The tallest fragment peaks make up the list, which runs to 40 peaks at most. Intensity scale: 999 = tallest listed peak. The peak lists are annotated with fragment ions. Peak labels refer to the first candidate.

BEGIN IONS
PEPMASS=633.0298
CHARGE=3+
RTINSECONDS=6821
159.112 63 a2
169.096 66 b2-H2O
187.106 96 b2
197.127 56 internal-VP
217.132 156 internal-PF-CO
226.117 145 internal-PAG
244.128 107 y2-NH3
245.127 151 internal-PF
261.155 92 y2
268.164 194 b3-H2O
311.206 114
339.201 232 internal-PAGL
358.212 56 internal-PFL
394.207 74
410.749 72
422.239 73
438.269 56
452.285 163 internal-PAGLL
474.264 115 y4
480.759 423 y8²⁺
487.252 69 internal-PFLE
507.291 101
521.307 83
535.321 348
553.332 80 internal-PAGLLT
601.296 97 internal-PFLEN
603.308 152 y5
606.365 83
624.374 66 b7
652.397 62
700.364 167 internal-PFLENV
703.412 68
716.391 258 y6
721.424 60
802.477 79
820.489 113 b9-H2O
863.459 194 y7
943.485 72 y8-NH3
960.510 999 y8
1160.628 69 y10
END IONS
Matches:
  VSVPAGLLTVPFLENVNK | 99%
Mass error: -2.4 ppm
Cleavages seen: 9 of 17
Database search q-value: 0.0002
Source protein: Cytochrome b6-f complex subunit 4 (petD, P56774)
Protein's organism: Arabidopsis thaliana
Observed mass: 1896.068 Da
Cleavage: one end was not made by the enzyme
Stretches of unproven order: V1-S2, V3-L7, T9-V10, N15-V16, N17-K18

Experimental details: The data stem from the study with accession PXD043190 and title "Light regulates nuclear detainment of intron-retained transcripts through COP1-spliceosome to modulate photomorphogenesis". The sample under study is from Arabidopsis thaliana. Experimental condition: genotype: DCS2 overexpression (YFP tag); treatment: immunoprecipitation bait DCS2 (YFP tag). Enzymatic digestion was performed using trypsin. Mass spectrometer Orbitrap Fusion, fragmentation HCD.